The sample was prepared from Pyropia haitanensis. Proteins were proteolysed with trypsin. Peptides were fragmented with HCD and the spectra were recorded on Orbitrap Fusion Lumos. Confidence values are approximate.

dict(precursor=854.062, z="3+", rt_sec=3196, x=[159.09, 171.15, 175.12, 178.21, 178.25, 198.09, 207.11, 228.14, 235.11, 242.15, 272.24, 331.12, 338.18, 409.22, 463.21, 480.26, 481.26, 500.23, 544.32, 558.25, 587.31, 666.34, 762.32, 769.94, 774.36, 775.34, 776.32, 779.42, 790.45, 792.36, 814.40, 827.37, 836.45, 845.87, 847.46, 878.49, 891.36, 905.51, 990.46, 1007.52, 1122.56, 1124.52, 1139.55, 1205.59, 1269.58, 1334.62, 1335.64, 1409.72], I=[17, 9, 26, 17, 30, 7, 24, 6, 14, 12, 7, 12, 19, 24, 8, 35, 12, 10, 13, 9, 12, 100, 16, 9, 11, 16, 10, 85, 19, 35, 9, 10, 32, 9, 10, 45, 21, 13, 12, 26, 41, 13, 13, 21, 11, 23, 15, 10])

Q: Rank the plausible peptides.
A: AYNTDNLPSSVEM(ox)DEVIWAAYR
ID confidence: 0.99

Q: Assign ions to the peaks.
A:
- 175.12: y1 +R
- 338.18: y2 +Y
- 409.22: y3 +A
- 480.26: y4 +A
- 666.34: y5 +W
- 779.42: y6 +I
- 878.49: y7 +V
- 1007.52: y8 +E
- 1122.56: y9 +D
- 1269.58: y10 +M(ox)
- 235.11: b2 +AY
- 792.36: b7
- 1205.59: y10-CH4SO
- 827.37: y14-H2O²⁺
- 207.11: a2
- 331.12: internal NTD
- 500.23: internal PSSVE
- 159.09: immonium W

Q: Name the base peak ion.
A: m/z 666.34 is y5: the last 5 residues (WAAYR), charge 1+.